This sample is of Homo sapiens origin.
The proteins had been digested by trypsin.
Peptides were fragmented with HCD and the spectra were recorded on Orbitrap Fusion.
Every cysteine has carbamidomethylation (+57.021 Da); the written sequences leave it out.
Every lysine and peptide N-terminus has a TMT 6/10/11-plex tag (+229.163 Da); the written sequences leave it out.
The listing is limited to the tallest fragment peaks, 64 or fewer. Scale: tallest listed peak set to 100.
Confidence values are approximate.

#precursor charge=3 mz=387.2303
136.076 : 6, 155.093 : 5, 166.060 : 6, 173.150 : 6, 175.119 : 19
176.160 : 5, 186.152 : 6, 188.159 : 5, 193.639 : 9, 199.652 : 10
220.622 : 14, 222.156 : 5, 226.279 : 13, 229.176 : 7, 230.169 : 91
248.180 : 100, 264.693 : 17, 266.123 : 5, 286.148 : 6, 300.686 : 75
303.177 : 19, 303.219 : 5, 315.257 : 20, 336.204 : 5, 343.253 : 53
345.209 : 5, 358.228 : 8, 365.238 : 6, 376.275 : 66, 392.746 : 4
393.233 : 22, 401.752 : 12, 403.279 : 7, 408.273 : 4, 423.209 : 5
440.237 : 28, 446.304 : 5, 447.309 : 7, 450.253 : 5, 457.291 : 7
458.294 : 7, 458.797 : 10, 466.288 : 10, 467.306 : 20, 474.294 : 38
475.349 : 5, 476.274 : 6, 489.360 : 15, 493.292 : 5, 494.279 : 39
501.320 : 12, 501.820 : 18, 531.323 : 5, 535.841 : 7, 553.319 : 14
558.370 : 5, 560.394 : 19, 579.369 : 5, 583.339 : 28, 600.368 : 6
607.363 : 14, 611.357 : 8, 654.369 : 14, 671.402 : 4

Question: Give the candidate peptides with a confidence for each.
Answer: {"YTILHQR": "99%"}

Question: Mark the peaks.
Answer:
- 136.076: immonium Y
- 175.119: y1
- 220.622: y3^2+
- 230.169: intact tag
- 286.148: y2-17
- 303.177: y2
- 365.238: a1
- 393.233: b1
- 423.209: y3-17
- 440.237: y3
- 466.288: a2
- 476.274: b2-18
- 494.279: b2
- 553.319: y4
- 579.369: a3
- 607.363: b3

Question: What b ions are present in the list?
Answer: b1, b2 and b3.

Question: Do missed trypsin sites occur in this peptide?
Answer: None present.

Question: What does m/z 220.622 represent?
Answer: Peak m/z 220.622 -> y3^2+: the last 3 residues (HQR), charge 2+.

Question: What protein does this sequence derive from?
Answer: DNA polymerase epsilon subunit 2 (POLE2, P56282), residues 134 to 140.